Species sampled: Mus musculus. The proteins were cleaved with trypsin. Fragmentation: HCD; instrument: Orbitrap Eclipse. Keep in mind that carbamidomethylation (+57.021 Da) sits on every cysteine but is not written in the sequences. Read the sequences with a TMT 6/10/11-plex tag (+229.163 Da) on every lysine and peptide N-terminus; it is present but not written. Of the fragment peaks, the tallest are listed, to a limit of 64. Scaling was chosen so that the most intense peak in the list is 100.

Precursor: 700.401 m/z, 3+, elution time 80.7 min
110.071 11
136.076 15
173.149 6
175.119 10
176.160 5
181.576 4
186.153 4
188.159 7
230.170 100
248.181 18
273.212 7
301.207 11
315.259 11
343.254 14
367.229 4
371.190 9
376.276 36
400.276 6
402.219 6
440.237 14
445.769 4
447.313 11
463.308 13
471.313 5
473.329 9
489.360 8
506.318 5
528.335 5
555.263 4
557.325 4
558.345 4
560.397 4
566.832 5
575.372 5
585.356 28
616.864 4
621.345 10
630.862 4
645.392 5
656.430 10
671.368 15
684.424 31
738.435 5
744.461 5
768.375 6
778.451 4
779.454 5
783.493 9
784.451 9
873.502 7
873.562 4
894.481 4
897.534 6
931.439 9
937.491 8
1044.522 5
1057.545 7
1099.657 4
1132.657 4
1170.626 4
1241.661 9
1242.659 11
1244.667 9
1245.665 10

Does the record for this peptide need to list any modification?
No, none to report.

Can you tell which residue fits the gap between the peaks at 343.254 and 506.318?
The difference is 163.064, which corresponds to tyrosine (Y), residue mass 163.063.

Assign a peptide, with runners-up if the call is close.
LYRVELEQTYQAK
Estimated probability: 0.99

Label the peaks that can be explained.
230.170 is intact tag, 376.276 is y1, 136.076 is immonium Y, 343.254 is b1, 447.313 is y2, 315.259 is a1, 371.190 is internal LEQ, 873.502 is b5-NH3, 575.372 is y3, 738.435 is y4, 566.832 is b7++, 744.461 is b4-NH3, 506.318 is b2, 645.392 is b3-NH3, 1132.657 is b7, 630.862 is b8++, 558.345 is y3-NH3, 445.769 is b5++

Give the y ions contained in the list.
y1, y2, y3 and y4.

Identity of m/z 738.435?
The ion at m/z 738.435 is y4, corresponding to the last 4 residues (YQAK), charge 1+.